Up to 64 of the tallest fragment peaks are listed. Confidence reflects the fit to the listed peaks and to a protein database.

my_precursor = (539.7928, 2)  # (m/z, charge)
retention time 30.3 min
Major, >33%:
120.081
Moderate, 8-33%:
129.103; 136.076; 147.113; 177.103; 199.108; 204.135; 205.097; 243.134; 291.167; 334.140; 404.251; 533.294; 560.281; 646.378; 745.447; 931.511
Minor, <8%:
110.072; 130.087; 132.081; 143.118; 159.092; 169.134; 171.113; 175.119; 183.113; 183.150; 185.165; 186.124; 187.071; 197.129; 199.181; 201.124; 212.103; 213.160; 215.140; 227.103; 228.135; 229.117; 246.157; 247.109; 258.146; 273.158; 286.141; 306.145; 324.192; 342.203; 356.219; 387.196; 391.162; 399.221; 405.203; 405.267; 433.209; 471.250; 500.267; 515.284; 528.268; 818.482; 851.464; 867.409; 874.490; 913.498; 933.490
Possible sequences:
- FGEVLEISGK (0.99)
Error: +0.4 ppm
Protein match: Phosducin-like protein 3 (PDCL3, Q9H2J4)
Protein positions: 91-100
Taxon: Homo sapiens
Precursor neutral mass: 1077.571 Da
Residues whose order the peaks leave open: none
Ions assigned: imm. F 120.08, b2 205.10, y6 646.38, y3 291.17, b3 334.14, y9 931.51, y4 404.25, y5 533.29, y7 745.45, a2 177.10, y1-18 129.10, y2 204.14, y1 147.11, int LE 243.13, y8 874.49, int GE 187.07, int VL-28 185.17, int GEV 286.14, y1-17 130.09, int EVL 342.20, int VL 213.16, int IS 201.12, y5-18 515.28, int IS-18 183.11, int LE-28 215.14, int EV 229.12, a3 306.15, y2-18 186.12, b4 433.21, y5-18^2 258.15, y9-18 913.50, y3-18 273.16, int EVL-18 324.19, int LEI 356.22

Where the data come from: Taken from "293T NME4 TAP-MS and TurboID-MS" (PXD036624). Species: Homo sapiens. Sample details: strain: HEK293T; material: cells; treatment: bait: NME4. Digestion of the proteins employed trypsin. These are HCD spectra acquired on Q Exactive HF.